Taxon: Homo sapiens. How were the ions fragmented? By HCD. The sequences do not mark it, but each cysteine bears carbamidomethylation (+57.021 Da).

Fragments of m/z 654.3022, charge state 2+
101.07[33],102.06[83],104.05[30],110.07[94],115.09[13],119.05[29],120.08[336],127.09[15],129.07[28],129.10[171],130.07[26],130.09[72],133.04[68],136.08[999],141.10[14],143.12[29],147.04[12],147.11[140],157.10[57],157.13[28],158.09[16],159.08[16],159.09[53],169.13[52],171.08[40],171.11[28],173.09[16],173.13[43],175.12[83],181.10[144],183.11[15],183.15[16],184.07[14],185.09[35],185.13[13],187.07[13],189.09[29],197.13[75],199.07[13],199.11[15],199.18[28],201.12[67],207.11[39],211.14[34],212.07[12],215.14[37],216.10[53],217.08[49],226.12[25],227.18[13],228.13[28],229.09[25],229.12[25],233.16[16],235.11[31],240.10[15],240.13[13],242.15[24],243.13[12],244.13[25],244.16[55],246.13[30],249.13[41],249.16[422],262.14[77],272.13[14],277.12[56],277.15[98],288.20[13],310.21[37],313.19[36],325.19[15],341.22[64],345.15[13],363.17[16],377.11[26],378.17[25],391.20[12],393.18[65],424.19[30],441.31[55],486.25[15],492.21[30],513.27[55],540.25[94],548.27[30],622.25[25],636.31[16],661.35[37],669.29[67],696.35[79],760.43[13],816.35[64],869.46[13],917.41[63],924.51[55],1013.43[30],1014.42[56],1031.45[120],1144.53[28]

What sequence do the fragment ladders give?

The precursor ion (m/z 654.3022, charge 2+) has a neutral mass of 1306.590 Da.

Reading from the C-terminal end, the y series starts at water plus a proton (19.018):
y1 147.11: +128.09 = K
y2 262.14: +115.03 = D
y3 393.18: +131.04 = M
y4 540.25: +147.07 = F
y5 669.29: +129.04 = E
y6 816.35: +147.06 = F
y7 917.41: +101.06 = T
y8 1031.45: +114.04 = N
y9 1144.53: +113.08 = L/I
Subtracting the last y ion from MH+: 163.07 = Y

b ions: N-terminus first, starting mass one proton (1.007):
b2 277.15: +276.14 = a gap (could be L/I + Y, in either order)
b3 391.20: +114.05 = N

This spectrum was matched to YLNTFEFMDK, which has a computed mass of 1306.590 Da. Caveat: nothing in these steps tells L from I.

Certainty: 99%
Labelled peaks: 147.11 y1, 262.14 y2, 393.18 y3, 540.25 y4, 669.29 y5, 816.35 y6, 917.41 y7, 1031.45 y8, 1144.53 y9, 277.15 b2, 391.20 b3, 129.10 y1-H2O, 130.09 y1-NH3, 244.13 y2-H2O, 1013.43 y8-H2O, 1014.42 y8-NH3, 249.16 a2, 216.10 int NT, 228.13 int LN, 249.13 int TF, 277.12 int FE, 345.15 int NTF-H2O, 363.17 int NTF, 378.17 int TFE, 424.19 int FEF, 492.21 int NTFE, 102.06 immonium E, 104.05 immonium M, 120.08 immonium F, 136.08 immonium Y